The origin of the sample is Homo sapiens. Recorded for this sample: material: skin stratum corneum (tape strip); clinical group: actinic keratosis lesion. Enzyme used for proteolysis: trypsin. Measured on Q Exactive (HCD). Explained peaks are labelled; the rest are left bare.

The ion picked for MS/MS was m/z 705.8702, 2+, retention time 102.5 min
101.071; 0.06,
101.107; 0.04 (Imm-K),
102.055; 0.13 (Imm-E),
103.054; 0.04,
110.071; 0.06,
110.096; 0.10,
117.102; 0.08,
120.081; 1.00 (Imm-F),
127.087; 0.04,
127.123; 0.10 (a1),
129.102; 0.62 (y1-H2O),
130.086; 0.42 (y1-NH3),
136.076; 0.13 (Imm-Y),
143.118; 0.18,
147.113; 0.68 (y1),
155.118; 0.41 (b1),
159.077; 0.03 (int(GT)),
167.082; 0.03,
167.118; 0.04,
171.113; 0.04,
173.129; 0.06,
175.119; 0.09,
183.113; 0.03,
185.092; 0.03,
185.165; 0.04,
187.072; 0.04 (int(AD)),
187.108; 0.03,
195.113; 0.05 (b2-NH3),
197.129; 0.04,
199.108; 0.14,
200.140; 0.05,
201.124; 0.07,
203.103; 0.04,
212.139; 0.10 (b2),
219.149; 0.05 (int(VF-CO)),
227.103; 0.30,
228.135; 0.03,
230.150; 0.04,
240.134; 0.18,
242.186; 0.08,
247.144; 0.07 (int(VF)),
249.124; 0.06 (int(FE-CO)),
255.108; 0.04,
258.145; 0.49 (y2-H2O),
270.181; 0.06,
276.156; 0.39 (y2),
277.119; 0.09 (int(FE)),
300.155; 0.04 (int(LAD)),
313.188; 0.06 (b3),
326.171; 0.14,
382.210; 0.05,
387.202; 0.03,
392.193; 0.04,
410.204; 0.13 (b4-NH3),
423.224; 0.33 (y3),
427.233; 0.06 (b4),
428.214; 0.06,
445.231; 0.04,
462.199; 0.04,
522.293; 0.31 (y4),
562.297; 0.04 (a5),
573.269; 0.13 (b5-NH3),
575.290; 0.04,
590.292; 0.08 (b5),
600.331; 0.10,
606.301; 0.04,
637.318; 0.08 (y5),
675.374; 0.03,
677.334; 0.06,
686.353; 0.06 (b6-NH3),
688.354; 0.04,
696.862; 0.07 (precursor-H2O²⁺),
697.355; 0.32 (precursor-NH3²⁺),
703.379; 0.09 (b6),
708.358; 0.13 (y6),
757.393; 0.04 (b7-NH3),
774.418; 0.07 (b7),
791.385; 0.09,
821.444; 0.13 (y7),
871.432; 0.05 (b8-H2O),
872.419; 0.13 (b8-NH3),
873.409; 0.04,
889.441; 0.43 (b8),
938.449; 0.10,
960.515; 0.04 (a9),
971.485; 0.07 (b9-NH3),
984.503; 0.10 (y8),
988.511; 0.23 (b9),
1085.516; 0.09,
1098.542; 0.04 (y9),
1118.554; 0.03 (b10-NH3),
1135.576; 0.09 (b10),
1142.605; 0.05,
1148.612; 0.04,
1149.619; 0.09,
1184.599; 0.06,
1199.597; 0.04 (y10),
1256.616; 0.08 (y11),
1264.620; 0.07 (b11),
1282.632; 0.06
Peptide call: (+26)-KGTNYLADVFEK - 85%
Theoretical neutral mass: 1409.7191 Da | Share of listed intensity explained: 72% | Backbone bonds with an ion: 11 of 11 | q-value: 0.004 | Protein: Protein S100-A7 (S100A7, P31151) | Taxon: Homo sapiens | Residues whose order the peaks leave open: none